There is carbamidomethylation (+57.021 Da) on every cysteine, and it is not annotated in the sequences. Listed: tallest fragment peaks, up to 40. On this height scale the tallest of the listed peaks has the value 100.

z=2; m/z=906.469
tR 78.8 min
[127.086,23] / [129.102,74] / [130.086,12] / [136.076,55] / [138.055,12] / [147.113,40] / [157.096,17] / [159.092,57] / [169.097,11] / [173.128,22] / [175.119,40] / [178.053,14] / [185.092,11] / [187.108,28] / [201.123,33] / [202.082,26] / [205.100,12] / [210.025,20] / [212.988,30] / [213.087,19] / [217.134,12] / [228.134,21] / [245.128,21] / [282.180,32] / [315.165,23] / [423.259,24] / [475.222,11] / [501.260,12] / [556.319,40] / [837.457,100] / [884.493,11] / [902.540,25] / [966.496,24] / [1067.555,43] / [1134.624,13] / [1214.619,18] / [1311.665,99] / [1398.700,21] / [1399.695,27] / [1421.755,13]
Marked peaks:
y1-H2O+: 129.102
y1-NH3+: 130.086
immonium Y: 136.076
y1+: 147.113
int. SP-CO: 157.096
b2-H2O+: 169.097
int. SL-CO: 173.128
int. SP: 185.092
b2+: 187.108
int. SL: 201.123
int. NS: 202.082
int. PF-CO: 217.134
int. LN: 228.134
int. PF: 245.128
b3-H2O+: 282.180
int. SLN: 315.165
y3+: 423.259
int. PFTE: 475.222
b5+: 501.260
y7+: 837.457
y8+: 966.496
y9+: 1067.555
y10+: 1214.619
y11+: 1311.665
y12+: 1398.700
y12+ M+1: 1399.695
First choice: VSLNSPFTEPMSVYLK (firm)
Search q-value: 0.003
Source protein: VWFD domain-containing protein (DPMN_057009, A0A9D4HU52)
Protein's organism: Dreissena polymorpha
Measured neutral mass: 1810.923 Da

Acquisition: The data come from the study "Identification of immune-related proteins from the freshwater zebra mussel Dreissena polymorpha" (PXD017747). Sample organism: Dreissena polymorpha. The sample was digested using trypsin. These spectra were measured on Q Exactive HF.